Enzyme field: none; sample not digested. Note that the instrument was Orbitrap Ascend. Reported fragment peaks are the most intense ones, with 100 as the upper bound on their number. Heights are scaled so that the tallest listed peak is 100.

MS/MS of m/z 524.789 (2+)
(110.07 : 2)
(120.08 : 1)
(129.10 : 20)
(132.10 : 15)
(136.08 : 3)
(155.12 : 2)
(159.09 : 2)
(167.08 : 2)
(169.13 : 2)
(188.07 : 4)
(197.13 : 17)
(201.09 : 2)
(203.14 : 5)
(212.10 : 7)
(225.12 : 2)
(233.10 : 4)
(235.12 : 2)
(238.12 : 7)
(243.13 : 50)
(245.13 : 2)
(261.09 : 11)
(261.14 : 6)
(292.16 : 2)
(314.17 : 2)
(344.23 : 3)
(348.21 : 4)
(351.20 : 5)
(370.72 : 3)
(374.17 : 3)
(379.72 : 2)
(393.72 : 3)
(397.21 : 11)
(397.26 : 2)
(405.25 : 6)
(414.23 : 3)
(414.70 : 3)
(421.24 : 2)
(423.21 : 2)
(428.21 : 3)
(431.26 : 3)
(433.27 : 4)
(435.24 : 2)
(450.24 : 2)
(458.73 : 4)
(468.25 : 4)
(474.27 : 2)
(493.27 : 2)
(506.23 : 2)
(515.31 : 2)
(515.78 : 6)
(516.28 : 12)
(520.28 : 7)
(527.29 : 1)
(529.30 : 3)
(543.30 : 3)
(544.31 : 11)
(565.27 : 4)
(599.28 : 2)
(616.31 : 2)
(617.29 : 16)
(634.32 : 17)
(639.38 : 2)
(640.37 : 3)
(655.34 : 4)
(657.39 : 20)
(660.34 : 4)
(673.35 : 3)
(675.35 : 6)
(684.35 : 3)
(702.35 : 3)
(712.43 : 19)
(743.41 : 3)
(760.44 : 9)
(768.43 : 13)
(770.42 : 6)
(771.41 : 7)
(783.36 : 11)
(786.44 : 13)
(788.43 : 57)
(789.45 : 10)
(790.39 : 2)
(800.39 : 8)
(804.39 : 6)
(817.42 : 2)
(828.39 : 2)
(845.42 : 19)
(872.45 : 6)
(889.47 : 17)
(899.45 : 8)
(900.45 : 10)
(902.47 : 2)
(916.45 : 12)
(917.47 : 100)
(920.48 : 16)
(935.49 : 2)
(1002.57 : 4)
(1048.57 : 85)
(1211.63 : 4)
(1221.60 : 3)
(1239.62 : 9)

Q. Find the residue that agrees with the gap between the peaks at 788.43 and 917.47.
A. For a gap of 129.04, the match is glutamate (E), with residue mass 129.04.

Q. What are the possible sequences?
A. KSKAELMEI
Confidence: very strong

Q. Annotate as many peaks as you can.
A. 132.10 -> y1; 261.14 -> y2; 920.48 -> y8; 344.23 -> b3; 544.31 -> b5; 657.39 -> b6; 788.43 -> b7; 917.47 -> b8; 243.13 -> y2-H2O; 374.17 -> y3-H2O; 616.31 -> y5-H2O; 902.47 -> y8-H2O; 397.26 -> b4-H2O; 527.29 -> b5-NH3; 639.38 -> b6-H2O; 640.37 -> b6-NH3; 770.42 -> b7-H2O; 771.41 -> b7-NH3; 900.45 -> b8-NH3; 450.24 -> b8-H2O^2+; 760.44 -> a7; 515.78 -> parent-H2O^2+; 516.28 -> parent-NH3^2+; 1048.57 -> parent; 201.09 -> internal AE; 233.10 -> internal ME-CO; 245.13 -> internal LM; 261.09 -> internal ME; 314.17 -> internal AEL
Another precursor seems to contribute: KYLDNPNAL, charge 2, m/z 524.28; its peaks: 203.14 -> y2; 292.16 -> b2; 405.25 -> b3; 414.23 -> y4; 520.28 -> b4; 634.32 -> b5; 845.42 -> b7; 916.45 -> b8